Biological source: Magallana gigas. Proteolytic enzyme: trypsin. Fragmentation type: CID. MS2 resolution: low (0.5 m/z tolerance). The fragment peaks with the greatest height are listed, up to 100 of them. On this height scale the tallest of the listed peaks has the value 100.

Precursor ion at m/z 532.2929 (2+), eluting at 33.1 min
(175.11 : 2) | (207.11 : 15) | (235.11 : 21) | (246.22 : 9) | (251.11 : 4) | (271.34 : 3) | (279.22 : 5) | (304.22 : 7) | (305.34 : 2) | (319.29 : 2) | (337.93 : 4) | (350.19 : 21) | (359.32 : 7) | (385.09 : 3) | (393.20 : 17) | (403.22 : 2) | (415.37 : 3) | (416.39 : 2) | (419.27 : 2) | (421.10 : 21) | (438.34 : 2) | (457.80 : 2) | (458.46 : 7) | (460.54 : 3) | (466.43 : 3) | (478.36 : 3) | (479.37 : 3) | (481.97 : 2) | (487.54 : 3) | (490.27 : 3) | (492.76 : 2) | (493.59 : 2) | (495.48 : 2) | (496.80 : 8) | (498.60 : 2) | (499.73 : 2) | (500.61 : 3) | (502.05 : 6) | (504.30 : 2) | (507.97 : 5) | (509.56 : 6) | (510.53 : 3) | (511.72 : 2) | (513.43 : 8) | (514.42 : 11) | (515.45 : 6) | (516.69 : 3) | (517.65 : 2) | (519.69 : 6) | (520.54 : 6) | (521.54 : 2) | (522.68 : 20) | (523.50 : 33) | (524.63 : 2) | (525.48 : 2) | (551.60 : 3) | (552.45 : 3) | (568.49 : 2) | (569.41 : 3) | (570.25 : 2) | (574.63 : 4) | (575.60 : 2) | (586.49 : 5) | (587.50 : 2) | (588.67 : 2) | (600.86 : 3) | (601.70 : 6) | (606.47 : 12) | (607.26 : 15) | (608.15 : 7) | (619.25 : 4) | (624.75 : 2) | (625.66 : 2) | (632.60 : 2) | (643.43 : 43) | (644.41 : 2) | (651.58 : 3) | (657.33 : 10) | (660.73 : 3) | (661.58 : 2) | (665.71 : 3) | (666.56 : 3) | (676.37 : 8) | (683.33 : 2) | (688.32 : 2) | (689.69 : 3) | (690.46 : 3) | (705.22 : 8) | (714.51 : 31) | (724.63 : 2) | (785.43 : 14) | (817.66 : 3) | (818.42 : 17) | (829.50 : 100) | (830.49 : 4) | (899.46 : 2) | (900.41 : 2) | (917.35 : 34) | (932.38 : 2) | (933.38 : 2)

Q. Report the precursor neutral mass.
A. First m/z − 1.00728, then × 2: 1062.571 Da.

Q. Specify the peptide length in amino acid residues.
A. It has 10 residues.

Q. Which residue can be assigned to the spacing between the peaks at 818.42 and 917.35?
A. A difference of 98.93 is observed; it matches valine (V), residue mass 99.07.

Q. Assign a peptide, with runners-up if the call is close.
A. AYDAGQVIVK
P(correct): 99%
Could also be: n/a

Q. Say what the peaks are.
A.
246.22: y2
359.32: y3
458.46: y4
586.49: y5
643.43: y6
714.51: y7
829.50: y8
496.80: y9^2
235.11: b2
350.19: b3
421.10: b4
705.22: b7
818.42: b8
917.35: b9
569.41: y5-NH3
403.22: b4-H2O
688.32: b7-NH3
899.46: b9-H2O
207.11: a2
393.20: a4
523.50: parent-H2O^2
587.50: y5 isotope
644.41: y6 isotope
830.49: y8 isotope